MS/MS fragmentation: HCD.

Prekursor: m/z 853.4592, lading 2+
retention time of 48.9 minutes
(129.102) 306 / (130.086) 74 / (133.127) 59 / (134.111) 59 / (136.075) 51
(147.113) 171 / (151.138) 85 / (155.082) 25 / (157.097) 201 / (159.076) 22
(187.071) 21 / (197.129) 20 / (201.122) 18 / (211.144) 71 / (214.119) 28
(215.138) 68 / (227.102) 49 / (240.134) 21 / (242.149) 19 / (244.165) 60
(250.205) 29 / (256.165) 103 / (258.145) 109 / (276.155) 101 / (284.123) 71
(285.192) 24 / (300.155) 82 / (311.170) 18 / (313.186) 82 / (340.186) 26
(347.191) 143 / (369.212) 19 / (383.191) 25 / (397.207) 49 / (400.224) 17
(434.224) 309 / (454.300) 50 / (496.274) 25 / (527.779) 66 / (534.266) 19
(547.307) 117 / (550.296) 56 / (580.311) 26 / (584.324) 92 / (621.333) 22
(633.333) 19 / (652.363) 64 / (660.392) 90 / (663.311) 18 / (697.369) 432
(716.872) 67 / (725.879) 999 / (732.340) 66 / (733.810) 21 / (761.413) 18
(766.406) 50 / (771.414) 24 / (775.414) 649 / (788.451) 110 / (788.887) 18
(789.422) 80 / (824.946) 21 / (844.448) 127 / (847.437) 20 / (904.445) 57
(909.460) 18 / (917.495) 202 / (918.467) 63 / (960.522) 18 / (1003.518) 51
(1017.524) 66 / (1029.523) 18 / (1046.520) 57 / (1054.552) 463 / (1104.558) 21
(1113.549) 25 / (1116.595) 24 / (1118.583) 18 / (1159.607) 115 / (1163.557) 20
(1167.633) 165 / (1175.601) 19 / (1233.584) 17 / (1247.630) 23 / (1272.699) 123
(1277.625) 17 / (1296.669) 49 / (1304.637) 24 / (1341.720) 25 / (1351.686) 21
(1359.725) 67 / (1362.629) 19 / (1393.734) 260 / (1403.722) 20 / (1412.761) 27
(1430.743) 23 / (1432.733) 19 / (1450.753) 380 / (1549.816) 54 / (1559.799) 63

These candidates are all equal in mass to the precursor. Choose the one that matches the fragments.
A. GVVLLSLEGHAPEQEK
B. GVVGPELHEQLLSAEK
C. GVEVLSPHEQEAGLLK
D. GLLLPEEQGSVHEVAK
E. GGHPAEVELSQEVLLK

Chosen: B (GVVGPELHEQLLSAEK). Matching b and y ions: 11 for A, 32 for B, 6 for C, 3 for D and 3 for E.

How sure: confident
Labelled peaks:
129.102,a2+
130.086,y1-NH3+
147.113,y1+
155.082,internal-GP
157.097,b2+
159.076,internal-SA
201.122,internal-LS
227.102,internal-PE
242.149,internal-QL
256.165,b3+
258.145,y2-H2O+
276.155,y2+
284.123,internal-GPE
285.192,a4+
313.186,b4+
340.186,internal-PEL
347.191,y3+
383.191,internal-VGPE
397.207,internal-GPEL
434.224,y4+
527.779,y9++
547.307,y5+
580.311,b11++
584.324,y10++
652.363,b7+
660.392,y6+
697.369,y12++
716.872,y13-H2O++
725.879,y13++
766.406,y14-H2O++
771.414,b8-H2O+
775.414,y14++
788.451,y7+
789.422,b8+
824.946,y15++
844.448,prec-H2O++
917.495,y8+
918.467,b9+
1046.520,b10+
1054.552,y9+
1159.607,b11+
1167.633,y10+
1272.699,b12+
1296.669,y11+
1341.720,b13-H2O+
1359.725,b13+
1393.734,y12+
1412.761,b14-H2O+
1432.733,y13-H2O+
1450.753,y13+
1549.816,y14+
1559.799,b15+